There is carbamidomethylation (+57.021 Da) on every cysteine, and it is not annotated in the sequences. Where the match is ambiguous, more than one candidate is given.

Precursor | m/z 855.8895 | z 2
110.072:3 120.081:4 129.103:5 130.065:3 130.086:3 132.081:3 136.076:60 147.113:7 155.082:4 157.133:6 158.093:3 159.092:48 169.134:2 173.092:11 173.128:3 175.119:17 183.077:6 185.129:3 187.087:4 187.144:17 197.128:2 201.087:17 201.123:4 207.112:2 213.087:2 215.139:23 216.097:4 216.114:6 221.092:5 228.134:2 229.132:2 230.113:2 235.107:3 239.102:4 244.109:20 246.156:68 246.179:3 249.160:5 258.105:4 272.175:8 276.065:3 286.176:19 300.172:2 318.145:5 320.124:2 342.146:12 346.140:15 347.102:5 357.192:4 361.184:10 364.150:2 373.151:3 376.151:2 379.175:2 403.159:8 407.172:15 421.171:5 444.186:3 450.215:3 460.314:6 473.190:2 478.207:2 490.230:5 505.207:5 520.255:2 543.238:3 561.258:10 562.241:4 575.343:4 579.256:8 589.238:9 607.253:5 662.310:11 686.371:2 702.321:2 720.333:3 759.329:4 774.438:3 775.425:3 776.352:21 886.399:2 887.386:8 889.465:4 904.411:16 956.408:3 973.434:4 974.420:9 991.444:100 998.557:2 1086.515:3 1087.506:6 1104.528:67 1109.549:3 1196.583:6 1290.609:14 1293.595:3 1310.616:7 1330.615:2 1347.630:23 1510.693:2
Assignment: EAYGWLSQNTAEDAR 99%
Elemental formula: C73H107N21O27 | Precursor error: -0.0 ppm | Intensity explained: 75% | Backbone bonds with an ion: 13 of 14 | Observed mass: 1709.764 Da
Labelled peaks: imm Y (136.076); y1-NH3 (158.093); imm W (159.092); a2 (173.092); internal LS-CO (173.128); y1 (175.119); b2-H2O (183.077); b2 (201.087); internal LS (201.123); internal AY-CO (207.112); internal SQ (216.097); internal GW-CO (216.114); internal YG (221.092); y2-NH3 (229.132); internal AY (235.107); internal GW (244.109); y2 (246.156); internal WL-CO (272.175); internal WL (300.172); b3-H2O (346.140); internal GWL (357.192); y3 (361.184); b3 (364.150); b4-H2O (403.159); internal YGW (407.172); b4 (421.171); internal AYGW (478.207); y4 (490.230); internal YGWL (520.255); y5 (561.258); a5 (579.256); b5-H2O (589.238); b5 (607.253); y6 (662.310); b6-H2O (702.321); b6 (720.333); y7-NH3 (759.329); y7 (776.352); y8-H2O (886.399); y8-NH3 (887.386); y8 (904.411); y9-H2O (973.434); y9-NH3 (974.420); y9 (991.444); y10-H2O (1086.515); y10-NH3 (1087.506); y10 (1104.528); y11 (1290.609); y12 (1347.630); y13 (1510.693)

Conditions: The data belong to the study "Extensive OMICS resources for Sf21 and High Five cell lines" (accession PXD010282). Species in the dataset: Spodoptera frugiperda and Trichoplusia ni. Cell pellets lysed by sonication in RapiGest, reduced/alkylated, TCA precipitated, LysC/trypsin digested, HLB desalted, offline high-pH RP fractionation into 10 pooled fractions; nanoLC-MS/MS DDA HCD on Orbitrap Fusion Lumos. Recorded for this sample: strain: Sf21; material: cells; extract: tryptic peptides, high pH reversed-phase prefractionated; method: MaxQuant Andromeda peak list, HCD FTMS. Protein digestion was performed with trypsin. Peaks come from MaxQuant's processed lists, in which most multiply charged fragments are given as 1+.